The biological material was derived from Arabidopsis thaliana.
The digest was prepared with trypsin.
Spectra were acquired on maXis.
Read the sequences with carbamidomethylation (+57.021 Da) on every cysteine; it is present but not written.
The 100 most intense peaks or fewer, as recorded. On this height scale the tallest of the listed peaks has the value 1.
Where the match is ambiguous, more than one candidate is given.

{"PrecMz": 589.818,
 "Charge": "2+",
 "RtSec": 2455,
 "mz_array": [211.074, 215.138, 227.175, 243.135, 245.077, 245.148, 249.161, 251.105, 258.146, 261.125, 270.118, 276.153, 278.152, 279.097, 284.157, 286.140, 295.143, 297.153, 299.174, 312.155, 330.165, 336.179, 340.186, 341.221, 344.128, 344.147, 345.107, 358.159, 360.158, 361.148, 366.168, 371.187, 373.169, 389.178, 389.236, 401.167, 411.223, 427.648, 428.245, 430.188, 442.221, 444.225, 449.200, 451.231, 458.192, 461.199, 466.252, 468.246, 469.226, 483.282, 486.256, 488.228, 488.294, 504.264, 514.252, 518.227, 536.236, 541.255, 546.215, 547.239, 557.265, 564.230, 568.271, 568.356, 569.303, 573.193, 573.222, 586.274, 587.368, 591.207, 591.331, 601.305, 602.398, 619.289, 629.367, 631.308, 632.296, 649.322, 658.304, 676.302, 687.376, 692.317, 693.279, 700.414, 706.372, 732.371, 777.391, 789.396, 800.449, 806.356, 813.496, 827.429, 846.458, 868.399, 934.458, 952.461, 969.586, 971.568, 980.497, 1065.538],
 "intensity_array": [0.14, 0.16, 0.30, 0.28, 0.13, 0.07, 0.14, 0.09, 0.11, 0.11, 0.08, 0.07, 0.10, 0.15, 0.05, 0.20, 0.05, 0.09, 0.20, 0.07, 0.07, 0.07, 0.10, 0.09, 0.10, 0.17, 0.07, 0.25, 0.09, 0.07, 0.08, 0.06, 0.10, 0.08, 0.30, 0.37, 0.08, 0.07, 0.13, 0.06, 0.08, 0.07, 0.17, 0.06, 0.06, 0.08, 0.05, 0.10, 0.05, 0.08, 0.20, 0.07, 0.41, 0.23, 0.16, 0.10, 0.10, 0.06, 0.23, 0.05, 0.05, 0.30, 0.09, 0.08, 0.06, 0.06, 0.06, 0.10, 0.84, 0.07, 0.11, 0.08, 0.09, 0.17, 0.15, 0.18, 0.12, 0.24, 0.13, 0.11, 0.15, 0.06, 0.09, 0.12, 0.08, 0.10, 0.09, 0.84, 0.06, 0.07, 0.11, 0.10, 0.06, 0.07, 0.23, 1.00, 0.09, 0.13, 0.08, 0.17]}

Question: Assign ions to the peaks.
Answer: 276.153 y2 +EK; 389.236 y3 +I; 504.264 y4 +D; 619.289 y5 +D; 732.371 y6 +L; 789.396 y7 +G; 952.461 y8 +Y; 1065.538 y9 +L; 227.175 b2 +IL; 258.146 y2-H2O; 486.256 y4-H2O; 934.458 y8-H2O; 286.140 int(GLD); 358.159 int(DIE); 449.200 int(YGLD)

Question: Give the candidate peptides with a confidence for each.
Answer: {"ILYGLDDIEK": "almost certain, 99%"}

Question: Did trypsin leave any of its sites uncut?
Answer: No.

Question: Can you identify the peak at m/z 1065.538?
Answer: m/z 1065.538: y9, the last 9 residues (LYGLDDIEK), charge 1+.

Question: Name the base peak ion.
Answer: m/z: 952.461 | Ion: y8 | Description: the last 8 residues (YGLDDIEK), charge 1+

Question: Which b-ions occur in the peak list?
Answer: b2.